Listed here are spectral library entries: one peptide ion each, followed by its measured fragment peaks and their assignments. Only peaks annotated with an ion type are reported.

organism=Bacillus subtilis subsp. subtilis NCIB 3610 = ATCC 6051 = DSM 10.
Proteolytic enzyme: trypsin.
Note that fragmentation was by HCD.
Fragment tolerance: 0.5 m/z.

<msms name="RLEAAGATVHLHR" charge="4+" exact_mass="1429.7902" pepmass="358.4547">
<productMz>242.23 270.17 281.67 295.16 312.17 399.32 400.26 425.22 426.24 445.89 452.23 470.24 471.28 481.40 517.20 541.30 562.25 563.35 661.34 762.33</productMz>
<intensity>19.5 36.2 50.3 10.5 27.6 93.3 16.3 53.9 10.3 48.2 10.1 100.0 24.8 17.0 88.5 24.1 81.3 18.3 18.5 11.3</intensity>
<ion>"a2" "b2" "y4++" "y2-NH3" "y2" "b3" "b3 M+1" "y3" "y3 M+1" "y8++" "b4-H2O" "b4" "b4 M+1" "y9++" "y10++" "b5" "y4" "y4 M+1" "y5" "y6"</ion>
</msms>
How sure: 99%

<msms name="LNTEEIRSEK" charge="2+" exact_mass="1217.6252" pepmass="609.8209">
<productMz>211.08 228.14 259.09 276.17 311.16 329.20 363.16 458.12 487.40 496.37 501.27 519.16 553.35 570.07 601.19 615.34 632.26 633.32 744.33 761.29 762.39 872.51 890.30 891.40 991.54 1072.43 1087.47 1088.41 1105.46 1106.47</productMz>
<intensity>21.0 54.5 4.4 5.0 6.3 14.5 7.9 6.1 20.7 49.0 6.8 26.2 55.2 4.8 60.3 5.9 35.8 12.1 8.8 46.0 18.1 7.9 40.9 14.9 100.0 13.8 9.4 11.8 20.0 9.5</intensity>
<ion>"b2-NH3" "b2" "y2-NH3" "y2" "b3-H2O" "b3" "y3" "b4" "y8-H2O++" "y8++" "y4-H2O" "y4" "y9++" "b5-NH3" "p-H2O++" "y5-NH3" "y5" "y5 M+1" "y6-NH3" "y6" "y6 M+1" "y7-H2O" "y7" "y7 M+1" "y8" "b9" "y9-H2O" "y9-NH3" "y9" "y9 M+1"</ion>
</msms>
How sure: 99%

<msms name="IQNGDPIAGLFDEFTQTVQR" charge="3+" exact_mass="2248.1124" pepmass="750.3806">
<productMz>225.10 242.11 286.11 303.28 339.17 356.12 402.21 503.24 504.23 511.14 528.13 613.27 625.34 631.24 632.21 721.22 732.30 733.32 738.23 739.14 809.39 879.43 880.48 979.45 980.54 1008.42 1105.51 1123.52 1124.55</productMz>
<intensity>11.1 44.4 9.1 36.3 11.5 14.4 30.9 66.9 20.4 10.9 31.7 9.5 23.5 59.6 8.4 10.9 100.0 19.9 31.3 11.7 23.0 69.0 13.6 26.9 12.5 26.2 10.6 52.4 30.1</intensity>
<ion>"b2-NH3" "b2" "y2-NH3" "y2" "b3-NH3" "b3" "y3" "y4" "y4 M+1" "b5-NH3" "b5" "y5-H2O" "b6" "y5" "y5 M+1" "y12++ or b7-NH3" "y6" "y6 M+1" "b7" "b7 M+1" "b8" "y7" "y7 M+1" "b10" "b10 M+1" "y8" "y9-H2O" "y9" "y9 M+1"</ion>
</msms>
How sure: 99%

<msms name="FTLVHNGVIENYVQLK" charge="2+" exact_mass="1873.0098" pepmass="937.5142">
<productMz>221.13 231.16 242.14 249.18 260.25 344.18 362.09 370.22 388.21 389.16 433.28 461.18 487.45 570.22 598.32 650.32 707.47 712.35 747.28 756.98 764.30 769.26 813.55 868.42 869.42 893.31 928.85 981.53 1006.48 1007.54 1110.54 1162.68 1163.68</productMz>
<intensity>14.3 46.6 14.1 29.8 46.8 100.0 30.0 37.4 40.4 12.5 18.2 15.0 41.0 28.5 37.9 24.0 71.6 19.7 8.9 19.2 32.5 14.3 13.0 32.2 10.5 23.8 39.0 20.9 31.3 12.9 16.8 48.1 10.3</intensity>
<ion>"a2" "b2-H2O" "y2-H2O" "b2" "y2" "b3-H2O" "b3" "y3-H2O" "y3" "y3 M+1" "a4" "b4" "y4" "a5" "b5" "y5" "y12++" "b6" "y6-NH3" "y13++" "y6" "b7" "y14++" "b8" "b8 M+1" "y7" "p-H2O++" "b9" "y8" "y8 M+1" "b10" "y10" "y10 M+1"</ion>
</msms>
How sure: 99%

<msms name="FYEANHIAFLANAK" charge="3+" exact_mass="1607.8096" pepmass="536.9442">
<productMz>201.02 218.20 283.15 293.08 311.13 315.15 332.13 403.16 424.24 440.12 492.73 516.30 517.31 549.87 585.47 650.06 663.29 731.60 734.30 735.42 847.41</productMz>
<intensity>16.2 16.5 100.0 11.7 15.3 12.9 24.3 20.0 21.0 9.0 24.4 19.1 8.7 8.1 14.1 47.9 21.7 36.9 56.8 18.4 21.6</intensity>
<ion>"y2-NH3" "y2" "a2" "b2-H2O" "b2" "y3-NH3" "y3" "y4" "y8++" "b3" "y9++" "y5" "y5 M+1" "y10++" "y11++" "y12++" "y6" "y13++" "y7" "y7 M+1" "y8"</ion>
</msms>
How sure: 99%

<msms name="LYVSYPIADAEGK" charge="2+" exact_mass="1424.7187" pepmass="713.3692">
<productMz>204.05 249.16 277.13 333.14 348.14 404.15 445.20 519.13 590.17 704.39 800.31 963.34 1050.36 1149.51</productMz>
<intensity>14.3 100.0 79.8 14.5 11.0 14.0 11.2 15.4 18.4 13.5 57.6 11.9 14.2 10.3</intensity>
<ion>"y2" "a2" "b2" "y3" "a3" "y4" "b4-H2O" "y5" "y6" "p-H2O++" "y8" "y9" "y10" "y11"</ion>
</msms>
How sure: 99%